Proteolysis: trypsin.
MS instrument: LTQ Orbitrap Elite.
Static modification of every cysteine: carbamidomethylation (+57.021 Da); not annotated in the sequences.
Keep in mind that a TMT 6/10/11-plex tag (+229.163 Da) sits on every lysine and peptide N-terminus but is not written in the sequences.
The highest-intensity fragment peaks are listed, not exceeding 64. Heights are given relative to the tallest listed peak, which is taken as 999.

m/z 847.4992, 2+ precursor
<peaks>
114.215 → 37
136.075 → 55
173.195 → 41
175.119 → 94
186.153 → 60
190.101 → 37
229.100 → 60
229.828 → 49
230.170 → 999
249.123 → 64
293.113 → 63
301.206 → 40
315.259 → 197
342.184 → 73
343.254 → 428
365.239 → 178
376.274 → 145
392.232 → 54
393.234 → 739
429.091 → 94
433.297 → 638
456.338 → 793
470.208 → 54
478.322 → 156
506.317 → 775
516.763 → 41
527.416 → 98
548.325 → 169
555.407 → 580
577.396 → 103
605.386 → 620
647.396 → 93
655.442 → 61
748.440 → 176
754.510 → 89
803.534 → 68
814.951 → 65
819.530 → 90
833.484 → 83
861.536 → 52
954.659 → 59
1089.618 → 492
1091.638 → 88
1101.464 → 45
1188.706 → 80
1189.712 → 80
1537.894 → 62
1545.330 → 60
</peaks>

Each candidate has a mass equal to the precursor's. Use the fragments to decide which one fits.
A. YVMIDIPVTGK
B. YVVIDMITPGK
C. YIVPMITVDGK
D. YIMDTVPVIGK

Option C, YIVPMITVDGK. The number of matched b and y ions is 3 for A, 3 for B, 10 for C and 5 for D.

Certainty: very strong, 99%
What each peak is:
230.17	cleaved tag
506.32	b2
393.23	b1
433.30	y2
605.39	b3
1089.62	y8
365.24	a1
748.44	y5
548.33	y3
478.32	a2
376.27	y1
577.40	a3
647.40	y4
833.48	b5
342.18	internal PMI
229.10	internal PM
136.08	immonium Y